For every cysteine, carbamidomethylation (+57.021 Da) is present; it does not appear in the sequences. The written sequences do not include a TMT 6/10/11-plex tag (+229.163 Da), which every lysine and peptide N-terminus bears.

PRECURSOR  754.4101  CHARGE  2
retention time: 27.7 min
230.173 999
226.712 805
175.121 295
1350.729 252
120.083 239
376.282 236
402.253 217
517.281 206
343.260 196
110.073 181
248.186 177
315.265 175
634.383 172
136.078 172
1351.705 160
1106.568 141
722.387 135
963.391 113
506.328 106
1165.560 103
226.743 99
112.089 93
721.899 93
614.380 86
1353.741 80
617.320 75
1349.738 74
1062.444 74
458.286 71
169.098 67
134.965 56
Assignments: 175.12: y1, 402.25: y3, 517.28: y4, 1165.56: y9, 343.26: b1, 506.33: b2, 634.38: b3, 1106.57: b7, 315.27: a1, 112.09: Imm-R-NH3, 136.08: Imm-Y, 230.17: cleaved tag
Top hit: IYQLEDDLNR
Conf.: confident, 99%
Other contenders: none
PTMs: only the fixed ones | Calculated monoisotopic mass: 1506.7881 Da | Mass error: +11.6 ppm | Explained intensity: 48% | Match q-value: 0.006 | Stretches of unproven order: L4-D6, L8-N9

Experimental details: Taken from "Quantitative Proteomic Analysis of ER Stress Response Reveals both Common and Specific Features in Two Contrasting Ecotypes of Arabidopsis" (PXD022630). Organism: Arabidopsis thaliana. Sample details: material: whole seedlings. Proteins were proteolysed with trypsin. For these measurements the instrument was Q Exactive and fragmentation was done by HCD.